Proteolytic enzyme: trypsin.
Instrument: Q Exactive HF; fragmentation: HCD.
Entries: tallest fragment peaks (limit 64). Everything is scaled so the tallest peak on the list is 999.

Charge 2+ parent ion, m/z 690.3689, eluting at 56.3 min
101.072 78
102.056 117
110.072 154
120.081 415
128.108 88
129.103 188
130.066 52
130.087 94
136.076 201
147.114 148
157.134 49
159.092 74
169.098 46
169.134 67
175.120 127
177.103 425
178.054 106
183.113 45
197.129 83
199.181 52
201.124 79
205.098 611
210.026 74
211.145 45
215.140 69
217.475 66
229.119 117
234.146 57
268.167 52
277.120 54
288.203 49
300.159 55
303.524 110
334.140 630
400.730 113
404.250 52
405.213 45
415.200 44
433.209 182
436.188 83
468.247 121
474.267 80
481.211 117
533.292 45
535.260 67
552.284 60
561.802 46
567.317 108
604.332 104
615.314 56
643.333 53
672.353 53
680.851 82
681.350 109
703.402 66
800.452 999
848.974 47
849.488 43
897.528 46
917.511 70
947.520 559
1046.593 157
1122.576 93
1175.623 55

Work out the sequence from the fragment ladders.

The precursor ion (m/z 690.3689, charge 2+) has a neutral mass of 1378.723 Da.

From the C-terminus, the y series, with water plus one proton (19.018) as its origin:
y1 147.114: +128.096 = K
y2 234.146: +87.032 = S
y4 404.250: +170.104 = maybe A + V, or G + L/I; order not shown
y5 533.292: +129.042 = E
y6 604.332: +71.040 = A
y7 703.402: +99.070 = V
y8 800.452: +97.050 = P
y9 947.520: +147.068 = F
y10 1046.593: +99.073 = V
y11 1175.623: +129.030 = E
Subtracting the last y ion from MH+: 204.11 = maybe F + G; order not shown

In the b series, reading runs from the N-terminus and begins at a proton (1.007):
b2 205.098: +204.091 = maybe F + G; order not shown
b3 334.140: +129.042 = E
b4 433.209: +99.069 = V

So far the sequence reads (204.091 Da)EVFPVAE(170.104 Da)SK, with masses in place of the unread parts.

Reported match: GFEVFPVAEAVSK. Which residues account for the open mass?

204.091 Da is GF, whose residues add up to 204.090.
170.104 Da is AV, whose residues add up to 170.106.
Its calculated mass is 1378.713 Da, and the precursor gives 1378.723.

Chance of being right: 99%
Interpreted peaks: 102.06: imm. E, 120.08: imm. F, 129.10: y1-H2O, 130.09: y1-NH3, 147.11: y1, 169.13: int(PV-CO), 177.10: a2, 197.13: int(PV), 201.12: int(EV-CO), 205.10: b2, 229.12: int(EV), 234.15: y2, 268.17: int(PVA), 277.12: int(FE), 334.14: b3, 400.73: y8 2+, 404.25: y4, 405.21: a4, 415.20: b4-H2O, 433.21: b4, 468.25: int(PVAEA), 474.27: y9 2+, 533.29: y5, 567.32: int(PVAEAV), 604.33: y6, 681.35: precursor-H2O 2+, 703.40: y7, 800.45: y8, 947.52: y9, 1046.59: y10, 1175.62: y11